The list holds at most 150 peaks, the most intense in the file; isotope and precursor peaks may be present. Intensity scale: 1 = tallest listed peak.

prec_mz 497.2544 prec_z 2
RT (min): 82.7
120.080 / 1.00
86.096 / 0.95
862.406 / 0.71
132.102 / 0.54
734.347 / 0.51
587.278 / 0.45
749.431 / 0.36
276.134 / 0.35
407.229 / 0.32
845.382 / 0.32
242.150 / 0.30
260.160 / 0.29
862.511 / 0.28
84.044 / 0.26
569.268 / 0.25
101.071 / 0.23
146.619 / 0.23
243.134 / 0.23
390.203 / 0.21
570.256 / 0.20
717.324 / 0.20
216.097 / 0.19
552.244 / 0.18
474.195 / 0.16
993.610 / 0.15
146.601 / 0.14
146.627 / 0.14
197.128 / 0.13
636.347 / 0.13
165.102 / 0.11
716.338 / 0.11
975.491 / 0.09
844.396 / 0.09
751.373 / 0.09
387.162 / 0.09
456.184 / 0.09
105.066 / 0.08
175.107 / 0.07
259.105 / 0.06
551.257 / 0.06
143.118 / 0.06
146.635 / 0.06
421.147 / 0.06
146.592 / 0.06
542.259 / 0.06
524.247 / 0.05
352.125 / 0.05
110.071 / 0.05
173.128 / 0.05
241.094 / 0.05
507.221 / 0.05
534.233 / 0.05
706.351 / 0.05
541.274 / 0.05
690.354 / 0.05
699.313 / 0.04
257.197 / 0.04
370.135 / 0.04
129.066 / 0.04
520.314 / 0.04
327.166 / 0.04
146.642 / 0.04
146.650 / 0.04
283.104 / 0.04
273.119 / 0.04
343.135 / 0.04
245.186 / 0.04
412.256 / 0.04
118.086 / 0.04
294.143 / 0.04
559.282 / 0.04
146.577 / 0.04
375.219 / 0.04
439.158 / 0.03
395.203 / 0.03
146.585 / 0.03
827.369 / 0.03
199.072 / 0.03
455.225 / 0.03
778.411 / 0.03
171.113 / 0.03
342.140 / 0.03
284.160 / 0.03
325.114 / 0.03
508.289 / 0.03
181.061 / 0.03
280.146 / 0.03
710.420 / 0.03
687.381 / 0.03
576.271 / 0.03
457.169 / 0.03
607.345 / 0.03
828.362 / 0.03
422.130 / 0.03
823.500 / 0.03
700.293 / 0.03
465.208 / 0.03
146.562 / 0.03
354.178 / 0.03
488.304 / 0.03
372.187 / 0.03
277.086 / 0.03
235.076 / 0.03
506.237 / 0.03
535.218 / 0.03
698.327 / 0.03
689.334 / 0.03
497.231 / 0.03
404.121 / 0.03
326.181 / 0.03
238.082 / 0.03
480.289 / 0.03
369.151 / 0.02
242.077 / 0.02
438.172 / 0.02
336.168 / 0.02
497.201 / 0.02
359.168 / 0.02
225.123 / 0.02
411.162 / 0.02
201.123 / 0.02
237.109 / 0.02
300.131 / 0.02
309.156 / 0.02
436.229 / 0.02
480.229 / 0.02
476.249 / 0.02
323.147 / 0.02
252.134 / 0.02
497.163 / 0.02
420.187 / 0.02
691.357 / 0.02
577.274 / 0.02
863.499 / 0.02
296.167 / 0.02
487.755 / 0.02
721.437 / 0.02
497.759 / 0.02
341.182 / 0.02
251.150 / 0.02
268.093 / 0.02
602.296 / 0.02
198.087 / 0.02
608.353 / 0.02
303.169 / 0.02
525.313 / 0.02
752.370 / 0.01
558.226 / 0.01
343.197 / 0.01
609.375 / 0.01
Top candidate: SQGNSIFQI, probable, 95%
Modifications: none
Calculated monoisotopic mass: 992.4927 Da
Mass error: +1.5 ppm
Matched intensity: 63%
Cleavages seen: 7 of 8
Protein: Inosine-5'-monophosphate dehydrogenase 2 (IMPDH2, P12268)
Organism: Homo sapiens
Observed mass: 992.494 Da
Stretches of unproven order: S1-Q2
Fragment matches:
132.102	y1
260.160	y2
407.229	y3
520.314	y4
607.345	y5
778.411	y7
216.097	b2
273.119	b3
387.162	b4
474.195	b5
587.278	b6
734.347	b7
862.406	b8
242.150	y2-H2O
243.134	y2-NH3
390.203	y3-NH3
198.087	b2-H2O
199.072	b2-NH3
369.151	b4-H2O
370.135	b4-NH3
456.184	b5-H2O
457.169	b5-NH3
569.268	b6-H2O
570.256	b6-NH3
716.338	b7-H2O
717.324	b7-NH3
844.396	b8-H2O
845.382	b8-NH3
359.168	a4
559.282	a6
706.351	a7
173.128	int SI-CO
201.123	int SI
241.094	int GNS-H2O
259.105	int GNS
276.134	int FQ
300.131	int QGN
372.187	int GNSI
476.249	int SIFQ
84.044	Q-NH3 immonium
86.096	L/I immonium
101.071	Q immonium
120.080	F immonium
608.353	y5+i

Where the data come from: The sample is from Homo sapiens. Recorded for this sample: run type: fraction series; strain: SK-N-MC expressing HLA-A*02:01; material: cells; health: Ewing sarcoma; treatment: untreated; extract: HLA class I peptides (bb7.2 immunoprecipitation); fraction: 5. Peptides analyzed as is, no protease digest. Data were collected on Orbitrap Fusion.